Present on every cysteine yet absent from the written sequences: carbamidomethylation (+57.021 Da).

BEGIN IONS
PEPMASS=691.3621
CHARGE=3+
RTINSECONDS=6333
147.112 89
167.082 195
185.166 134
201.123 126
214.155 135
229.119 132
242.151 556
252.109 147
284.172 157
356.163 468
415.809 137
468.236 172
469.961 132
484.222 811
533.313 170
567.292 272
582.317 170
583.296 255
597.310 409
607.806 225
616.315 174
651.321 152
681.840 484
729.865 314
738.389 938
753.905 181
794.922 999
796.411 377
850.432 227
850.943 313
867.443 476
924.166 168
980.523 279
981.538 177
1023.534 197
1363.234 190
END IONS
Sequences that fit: {"(-17.03)-QMLQLLMNHLANVANNHK": "99%"}
PTMs: cyclisation to pyroglutamate on the N-terminus
Molecular formula: C89H146N28O25S2
Calculated monoisotopic mass: 2071.0455 Da
Error: +9.1 ppm
Bond coverage: 11 of 17
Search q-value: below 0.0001
Protein match: Rho GTPase-activating protein 26 (Arhgap26, Q6ZQ82)
Observed mass: 2071.064 Da
Residues whose order the peaks leave open: Q1-L3, N8-H9, N12-V13, A14-N16
Fragment assignments:
  147.112 y1
  214.155 internal LQ-CO
  242.151 internal LQ
  252.109 internal NH
  284.172 y2
  356.163 b3
  484.222 b4
  583.296 y5
  597.310 b5
  607.806 y11-NH3(2+)
  616.315 y11(2+)
  681.840 y12(2+)
  729.865 y13-NH3(2+)
  738.389 y13(2+)
  794.922 y14(2+)
  796.411 y7
  867.443 y8
  980.523 y9

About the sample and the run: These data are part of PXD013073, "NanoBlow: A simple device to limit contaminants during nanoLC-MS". The specimen is from Mus musculus. The sample: material: brain tryptic digest; dose: 100 ng peptide injected. The protease used was trypsin. Mass spectrometer Q Exactive, fragmentation HCD.